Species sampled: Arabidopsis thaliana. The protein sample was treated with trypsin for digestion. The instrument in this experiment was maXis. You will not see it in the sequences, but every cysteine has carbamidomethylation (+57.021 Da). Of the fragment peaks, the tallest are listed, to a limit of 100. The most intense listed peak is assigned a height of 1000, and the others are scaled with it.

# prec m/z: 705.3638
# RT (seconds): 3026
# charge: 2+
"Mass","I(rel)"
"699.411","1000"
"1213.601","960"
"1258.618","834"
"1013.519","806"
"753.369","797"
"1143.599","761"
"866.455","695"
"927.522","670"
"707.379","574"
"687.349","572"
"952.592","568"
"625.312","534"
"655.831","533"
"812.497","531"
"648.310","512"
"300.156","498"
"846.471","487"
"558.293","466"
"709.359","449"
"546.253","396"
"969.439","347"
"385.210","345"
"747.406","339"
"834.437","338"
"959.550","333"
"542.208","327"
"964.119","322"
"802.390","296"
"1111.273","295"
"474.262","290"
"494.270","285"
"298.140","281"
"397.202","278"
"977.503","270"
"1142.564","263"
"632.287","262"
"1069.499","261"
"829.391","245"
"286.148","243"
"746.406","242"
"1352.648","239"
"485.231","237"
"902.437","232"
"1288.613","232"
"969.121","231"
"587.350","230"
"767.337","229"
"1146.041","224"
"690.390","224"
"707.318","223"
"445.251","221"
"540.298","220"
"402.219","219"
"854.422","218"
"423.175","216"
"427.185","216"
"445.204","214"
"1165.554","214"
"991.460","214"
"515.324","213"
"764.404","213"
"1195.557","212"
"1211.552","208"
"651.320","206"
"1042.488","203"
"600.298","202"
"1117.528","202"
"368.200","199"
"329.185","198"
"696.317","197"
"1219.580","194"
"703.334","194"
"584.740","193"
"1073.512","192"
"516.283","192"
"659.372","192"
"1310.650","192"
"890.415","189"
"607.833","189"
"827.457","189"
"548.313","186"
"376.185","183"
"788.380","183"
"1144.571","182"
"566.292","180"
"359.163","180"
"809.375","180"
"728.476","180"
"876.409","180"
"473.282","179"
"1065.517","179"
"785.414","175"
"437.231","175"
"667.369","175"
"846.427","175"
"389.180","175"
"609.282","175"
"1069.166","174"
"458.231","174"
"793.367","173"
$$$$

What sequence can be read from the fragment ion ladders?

Precursor m/z 705.3638, charge 2+, neutral mass 1408.713 Da.

The y ions, taken from the C-terminus, build up from water plus a proton (19.018):
y ion 494.270: +475.252 = a stretch that the mass alone does not identify
y ion 625.312: +131.042 = M
y ion 753.369: +128.057 = Q
y ion 866.455: +113.086 = L/I
y ion 1013.519: +147.064 = F
y ion 1142.564: +129.045 = E
y ion 1213.601: +71.037 = A
y ion 1310.650: +97.049 = P
The last y ion falls 99.07 short of MH+, which corresponds to V

b series from the N-terminal end, starting value H+ (1.007):
b ion 397.202: +396.195 = a stretch that the mass alone does not identify
b ion 785.414: +388.212 = a stretch that the mass alone does not identify

Sequence with mass gaps: VPAEFLQM{475.252}. L = Leu or Ile.

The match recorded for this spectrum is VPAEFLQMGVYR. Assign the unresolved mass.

The gap of 475.252 is GVYR, calculated 475.254.
Peptide mass: 1408.717 Da (calculated).

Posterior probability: 0.99
What each peak is:
397.20	b4
494.27	y4
625.31	y5
655.83	y11^2+
753.37	y6
785.41	b7
866.46	y7
1013.52	y8
1142.56	y9
1213.60	y10
1310.65	y11